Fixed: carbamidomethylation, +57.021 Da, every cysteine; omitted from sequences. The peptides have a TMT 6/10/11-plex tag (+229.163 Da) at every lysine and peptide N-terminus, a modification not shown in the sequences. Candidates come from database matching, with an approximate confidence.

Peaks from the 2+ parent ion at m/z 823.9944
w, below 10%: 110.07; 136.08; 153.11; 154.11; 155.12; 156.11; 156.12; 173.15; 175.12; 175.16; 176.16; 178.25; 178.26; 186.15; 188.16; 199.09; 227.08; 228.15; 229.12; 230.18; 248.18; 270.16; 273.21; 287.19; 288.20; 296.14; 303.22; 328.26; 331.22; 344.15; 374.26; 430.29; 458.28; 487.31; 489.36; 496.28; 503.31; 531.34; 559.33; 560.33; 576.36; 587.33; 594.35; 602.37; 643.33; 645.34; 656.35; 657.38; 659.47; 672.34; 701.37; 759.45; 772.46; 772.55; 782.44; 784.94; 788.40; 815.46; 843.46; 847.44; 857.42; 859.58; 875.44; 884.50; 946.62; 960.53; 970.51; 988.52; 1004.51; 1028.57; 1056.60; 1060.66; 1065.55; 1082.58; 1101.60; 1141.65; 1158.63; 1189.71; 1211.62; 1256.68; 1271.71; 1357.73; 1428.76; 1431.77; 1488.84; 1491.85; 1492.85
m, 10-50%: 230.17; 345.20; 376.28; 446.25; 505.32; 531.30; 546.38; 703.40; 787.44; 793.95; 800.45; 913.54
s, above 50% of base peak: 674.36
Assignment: DLENSSLLGIK
Conf.: confident
PTMs: only the fixed ones
Molecular formula: C67[13C]8H129N15[15N]2O23
Monoisotopic mass: 1645.9656 Da
Mass error: +5.2 ppm
Cleavages seen: 10 of 10
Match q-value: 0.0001
From protein: ATP-dependent helicase/deoxyribonuclease subunit B (addB, B8FXD8)
Location: 1061-1071
Protein's organism: Desulfitobacterium hafniense
Peaks accounted for:
230.17	tag ion
345.20	b1
376.28	y1
458.28	b2
489.36	y2
546.38	y3
559.33	a3
587.33	b3
659.47	y4
701.37	b4
772.55	y5
788.40	b5
847.44	a6
857.42	b6-H2O
859.58	y6
875.44	b6
946.62	y7
960.53	a7
970.51	b7-H2O
988.52	b7
1060.66	y8
1101.60	b8
1158.63	b9
1189.71	y9
1271.71	b10

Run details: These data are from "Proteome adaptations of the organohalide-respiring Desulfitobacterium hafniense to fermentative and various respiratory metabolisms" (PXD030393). The origin of the sample is Desulfitobacterium hafniense DCB-2. Experimental condition: strain: DCB-2; material: cells; extract: OFF-Gel peptide fraction; fraction: 01. Peptides were generated by digestion with trypsin. Measured on Orbitrap Fusion Lumos (HCD).